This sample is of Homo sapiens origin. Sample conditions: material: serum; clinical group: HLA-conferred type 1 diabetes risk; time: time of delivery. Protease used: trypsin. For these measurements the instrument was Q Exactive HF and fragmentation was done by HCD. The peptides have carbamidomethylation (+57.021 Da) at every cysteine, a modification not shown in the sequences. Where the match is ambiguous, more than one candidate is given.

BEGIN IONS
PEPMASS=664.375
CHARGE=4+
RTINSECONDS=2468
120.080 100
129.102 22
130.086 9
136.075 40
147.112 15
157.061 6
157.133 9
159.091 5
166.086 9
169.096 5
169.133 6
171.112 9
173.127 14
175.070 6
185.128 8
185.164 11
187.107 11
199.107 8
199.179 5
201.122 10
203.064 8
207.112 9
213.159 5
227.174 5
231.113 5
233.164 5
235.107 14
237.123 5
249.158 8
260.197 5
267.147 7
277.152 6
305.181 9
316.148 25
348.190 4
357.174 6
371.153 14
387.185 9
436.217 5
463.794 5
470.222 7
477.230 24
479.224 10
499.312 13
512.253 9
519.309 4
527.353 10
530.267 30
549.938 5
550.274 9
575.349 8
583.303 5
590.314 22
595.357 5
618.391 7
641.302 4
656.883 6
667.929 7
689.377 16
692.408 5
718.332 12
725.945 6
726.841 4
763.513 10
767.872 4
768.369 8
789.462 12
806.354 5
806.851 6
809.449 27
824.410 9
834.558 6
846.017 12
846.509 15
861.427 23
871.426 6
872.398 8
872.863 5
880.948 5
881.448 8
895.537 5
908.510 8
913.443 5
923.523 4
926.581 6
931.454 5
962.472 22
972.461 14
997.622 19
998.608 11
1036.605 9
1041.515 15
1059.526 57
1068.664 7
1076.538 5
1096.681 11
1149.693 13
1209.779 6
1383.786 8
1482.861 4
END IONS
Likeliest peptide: SDIAPVARLLIYAVLPTGDVIGDSAK
Estimated confidence: very high, 99%
Chemical formula: C120H200N30O37 | Matched intensity: 42% | Bonds covered: 18 of 25 | Taxon: Homo sapiens | Measured neutral mass: 2653.471 Da
Peak assignments: y1-H2O+ 129.10 | y1-NH3+ 130.09 | imm Y 136.08 | y1+ 147.11 | a2+ 175.07 | y2-NH3+ 201.12 | b2+ 203.06 | y3+ 305.18 | b3+ 316.15 | int IYA 348.19 | int PTGD 371.15 | b4+ 387.19 | int PTGDV 470.22 | y5+ 477.23 | y11++ 530.27 | b11++ 575.35 | b6+ 583.30 | y6+ 590.31 | b12++ 656.88 | y7+ 689.38 | b13++ 692.41 | b15-H2O++ 789.46 | y9+ 861.43 | a9+ 895.54 | b9+ 923.52 | y10+ 962.47 | b10+ 1036.61 | y11-H2O+ 1041.52 | y11+ 1059.53 | b11+ 1149.69 | b13+ 1383.79 | b14+ 1482.86